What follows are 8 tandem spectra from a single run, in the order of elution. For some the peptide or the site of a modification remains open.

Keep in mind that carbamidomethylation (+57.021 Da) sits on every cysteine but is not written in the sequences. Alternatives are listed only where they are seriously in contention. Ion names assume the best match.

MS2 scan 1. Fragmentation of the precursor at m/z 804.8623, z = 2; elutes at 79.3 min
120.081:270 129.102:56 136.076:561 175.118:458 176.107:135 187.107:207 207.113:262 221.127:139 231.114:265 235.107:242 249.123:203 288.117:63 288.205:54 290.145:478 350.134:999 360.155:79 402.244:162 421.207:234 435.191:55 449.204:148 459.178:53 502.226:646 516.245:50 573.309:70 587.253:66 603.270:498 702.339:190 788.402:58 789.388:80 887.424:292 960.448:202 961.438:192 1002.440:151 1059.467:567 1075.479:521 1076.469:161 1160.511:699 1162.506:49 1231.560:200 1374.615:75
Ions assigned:
* 175.12 = y(1)
* 288.21 = y(2)
* 402.24 = y(3)
* 573.31 = y(5)
* 788.40 = y(7)
* 960.45 = y(9)
* 1075.48 = y(10)
* 1231.56 = y(12)
* 249.12 = b(2)
* 435.19 = b(4)
* 231.11 = b(2)-18
* 360.16 = b(3)-18
* 516.25 = b(5)-18
* 221.13 = a(2)
* 288.12 = int. TEG
* 120.08 = imm F
Best candidate: FTEGVN[Deamidated]GDNTGNNLR
Conf.: fairly high
Other contenders: FTEGVNGDN[Deamidated]TGNNLR (very low)
The peaks do not settle the modification site.
Monoisotopic mass: 1607.7176 Da; Precursor mass error: -4.7 ppm; Intensity explained: 29%

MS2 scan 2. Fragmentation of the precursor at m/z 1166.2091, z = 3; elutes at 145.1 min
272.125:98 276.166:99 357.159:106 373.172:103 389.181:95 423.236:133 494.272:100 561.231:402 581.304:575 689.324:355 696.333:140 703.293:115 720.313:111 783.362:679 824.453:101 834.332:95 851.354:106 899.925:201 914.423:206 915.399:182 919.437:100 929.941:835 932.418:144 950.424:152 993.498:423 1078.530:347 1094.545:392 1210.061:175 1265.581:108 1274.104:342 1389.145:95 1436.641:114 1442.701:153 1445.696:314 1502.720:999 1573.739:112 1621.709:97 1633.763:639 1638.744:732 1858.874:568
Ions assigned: nothing assigned
Best candidate: unknown

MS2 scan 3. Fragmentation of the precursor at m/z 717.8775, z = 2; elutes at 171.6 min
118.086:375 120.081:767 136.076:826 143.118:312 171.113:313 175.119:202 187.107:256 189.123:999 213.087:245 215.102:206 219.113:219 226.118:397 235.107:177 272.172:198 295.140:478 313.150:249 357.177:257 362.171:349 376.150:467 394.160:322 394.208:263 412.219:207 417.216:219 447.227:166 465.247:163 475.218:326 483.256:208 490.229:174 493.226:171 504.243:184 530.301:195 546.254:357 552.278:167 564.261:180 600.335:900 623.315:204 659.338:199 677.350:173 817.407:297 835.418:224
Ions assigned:
* 118.09 = y(1)
* 189.12 = y(2)
* 600.34 = y(7)
* 394.16 = b(3)
* 493.23 = b(4)
* 564.26 = b(5)
* 677.35 = b(6)
* 835.42 = b(8)
* 171.11 = y(2)-18
* 213.09 = b(2)-18
* 376.15 = b(3)-18
* 475.22 = b(4)-18
* 546.25 = b(5)-18
* 659.34 = b(6)-18
* 817.41 = b(8)-18
* 187.11 = int. SV
* 226.12 = int. PGA
* 313.15 = int. GTPG
* 412.22 = int. PGASV
* 483.26 = int. PGASVA
* 136.08 = imm Y
Best candidate: ETYVALGTPGASVAV
Conf.: high
Other contenders: n/a
Monoisotopic mass: 1433.7402 Da; Precursor mass error: +0.2 ppm; Intensity explained: 61%; Termini: one end was not made by the enzyme

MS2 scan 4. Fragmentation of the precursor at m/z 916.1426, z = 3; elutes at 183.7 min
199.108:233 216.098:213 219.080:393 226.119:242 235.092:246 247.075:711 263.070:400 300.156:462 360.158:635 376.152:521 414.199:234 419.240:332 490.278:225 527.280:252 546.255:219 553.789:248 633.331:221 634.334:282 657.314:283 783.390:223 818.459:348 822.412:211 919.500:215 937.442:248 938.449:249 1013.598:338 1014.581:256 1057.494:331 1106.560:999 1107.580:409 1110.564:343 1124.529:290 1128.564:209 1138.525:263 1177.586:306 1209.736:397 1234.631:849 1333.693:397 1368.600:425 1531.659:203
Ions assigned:
* 1013.60 = y(10)
* 1209.74 = y(12)
* 1110.56 = y(20)^2
* 199.11 = b(2)
* 414.20 = b(4)
* 527.28 = b(5)
Best candidate: TPSQIWQEAFPN[Deamidated]HPVVVLSGPNLSK
Conf.: very low
Other contenders: TPSQIWQ[Deamidated]EAFPNHPVVVLSGPNLSK (very low)
The peaks do not settle the modification site.

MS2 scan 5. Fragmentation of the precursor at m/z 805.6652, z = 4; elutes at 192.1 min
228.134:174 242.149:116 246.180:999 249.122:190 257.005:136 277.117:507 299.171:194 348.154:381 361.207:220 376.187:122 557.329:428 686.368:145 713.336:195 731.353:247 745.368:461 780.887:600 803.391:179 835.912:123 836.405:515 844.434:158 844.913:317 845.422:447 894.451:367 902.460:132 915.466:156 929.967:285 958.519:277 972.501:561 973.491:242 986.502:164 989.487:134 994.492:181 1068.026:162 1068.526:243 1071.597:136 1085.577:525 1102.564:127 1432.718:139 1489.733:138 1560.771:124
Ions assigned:
* 246.18 = y(2)
* 361.21 = y(3)
* 557.33 = y(5)
* 686.37 = y(6)
* 958.52 = y(9)
* 1071.60 = y(10)
* 1489.73 = y(14)
* 745.37 = y(14)^2
* 1560.77 = y(15)
* 780.89 = y(15)^2
* 844.91 = y(16)^2
* 894.45 = y(17)^2
* 929.97 = y(18)^2
* 994.49 = y(19)^2
* 1068.03 = y(20)^2
* 731.35 = b(7)
* 844.43 = b(8)
* 915.47 = b(9)
* 972.50 = b(10)
* 1085.58 = b(11)
* 1432.72 = b(14)
* 845.42 = b(25)^3
* 835.91 = y(16)-18^2
* 836.41 = y(16)-17^2
* 713.34 = b(7)-18
* 228.13 = int. VQ
* 242.15 = int. IAG
* 249.12 = int. FE-28
* 277.12 = int. FE
* 299.17 = int. AVQ
* 348.15 = int. FEA
* 1068.53 = y(20)^2 isotope
Best candidate: VKSESGE[Methyl]IAGIFEAVQASDTDLGSKEPVDVK
Conf.: very low
Other contenders: VKSE[Methyl]SGEIAGIFEAVQASDTDLGSKEPVDVK (very low); VK[Methyl]SESGEIAGIFEAVQASDTDLGSKEPVDVK (very low)
The peaks do not settle the modification site.

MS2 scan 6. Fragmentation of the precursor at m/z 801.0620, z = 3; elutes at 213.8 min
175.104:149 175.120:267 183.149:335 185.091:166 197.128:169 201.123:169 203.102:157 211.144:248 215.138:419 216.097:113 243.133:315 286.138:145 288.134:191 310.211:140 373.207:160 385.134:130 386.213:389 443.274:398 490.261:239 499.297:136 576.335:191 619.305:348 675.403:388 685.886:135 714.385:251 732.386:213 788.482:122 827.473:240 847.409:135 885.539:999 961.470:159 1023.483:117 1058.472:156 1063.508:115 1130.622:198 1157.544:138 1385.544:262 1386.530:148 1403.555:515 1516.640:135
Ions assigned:
* 576.34 = y(6)
* 675.40 = y(7)
* 788.48 = y(8)
* 885.54 = y(9)
* 443.27 = y(9)^2
* 1023.48 = y(19)^2
* 243.13 = b(2)
* 1403.56 = b(12)
* 1516.64 = b(13)
* 201.12 = y(4)-17^2
* 1385.54 = b(12)-18
* 215.14 = a(2)
* 183.15 = int. IP-28
* 211.14 = int. IP
* 216.10 = int. GSA
* 310.21 = int. PIV
Best candidate: ELLSEYDFPGDDIPIVTGSALK + a sodium ion in place of a proton (+21.982 Da) (site open)
Conf.: low
Other contenders: n/a

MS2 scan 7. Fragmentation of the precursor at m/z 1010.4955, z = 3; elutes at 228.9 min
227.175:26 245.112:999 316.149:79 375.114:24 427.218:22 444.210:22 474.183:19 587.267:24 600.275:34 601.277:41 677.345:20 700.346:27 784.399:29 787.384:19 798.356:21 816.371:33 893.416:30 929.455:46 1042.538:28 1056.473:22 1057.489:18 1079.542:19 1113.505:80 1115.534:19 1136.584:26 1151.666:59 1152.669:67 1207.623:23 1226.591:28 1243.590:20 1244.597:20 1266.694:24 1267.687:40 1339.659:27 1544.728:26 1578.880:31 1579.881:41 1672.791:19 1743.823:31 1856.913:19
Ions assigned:
* 245.11 = y(2)
* 316.15 = y(3)
* 444.21 = y(5)
* 227.18 = b(2)
* 601.28 = b(6)
* 700.35 = b(7)
* 787.38 = b(8)
* 929.46 = b(10)
* 1042.54 = b(11)
* 375.11 = int. SDGD
Best candidate: LISDGDVSAAISCAFAGTNIHALMGIGAAPE
Conf.: fairly high
Other contenders: n/a
Monoisotopic mass: 3028.4634 Da; Precursor mass error: +0.4 ppm; Intensity explained: 59%; Termini: one end was not made by the enzyme

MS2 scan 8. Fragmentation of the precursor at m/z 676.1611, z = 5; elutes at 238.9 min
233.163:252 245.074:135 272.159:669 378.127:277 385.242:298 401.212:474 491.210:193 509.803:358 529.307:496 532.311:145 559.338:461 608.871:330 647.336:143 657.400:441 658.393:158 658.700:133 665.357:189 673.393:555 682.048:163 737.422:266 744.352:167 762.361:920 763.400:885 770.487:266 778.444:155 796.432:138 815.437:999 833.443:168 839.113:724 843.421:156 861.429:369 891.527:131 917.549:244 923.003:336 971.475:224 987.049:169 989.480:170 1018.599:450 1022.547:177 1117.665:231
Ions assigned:
* 401.21 = y(3)
* 529.31 = y(4)
* 657.40 = y(5)
* 770.49 = y(6)
* 917.55 = y(7)
* 1018.60 = y(8)
* 509.80 = y(8)^2
* 1117.67 = y(9)
* 559.34 = y(9)^2
* 608.87 = y(10)^2
* 673.39 = y(11)^2
* 737.42 = y(12)^2
* 923.00 = y(15)^2
* 987.05 = y(16)^2
* 682.05 = y(17)^3
* 378.13 = int. FDD
* 491.21 = int. LFDD
Best candidate: TGVLFDDVAGVEEAKEELQEVVTFLKKPER with an M+1 precursor
Conf.: fairly high
Other contenders: n/a
Monoisotopic mass: 3374.7610 Da; Intensity explained: 43%

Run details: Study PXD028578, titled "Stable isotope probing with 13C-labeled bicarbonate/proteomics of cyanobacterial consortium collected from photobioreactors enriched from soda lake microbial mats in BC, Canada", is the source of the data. Source species: Phormidium sp. OSCR. Sample conditions: material: cell pellet; treatment: 13C-bicarbonate (2% 13C); setting: stirred photobioreactor, 16:8 h light:dark. The digest was prepared with trypsin. Acquisition details: instrument Q Exactive, fragmentation HCD.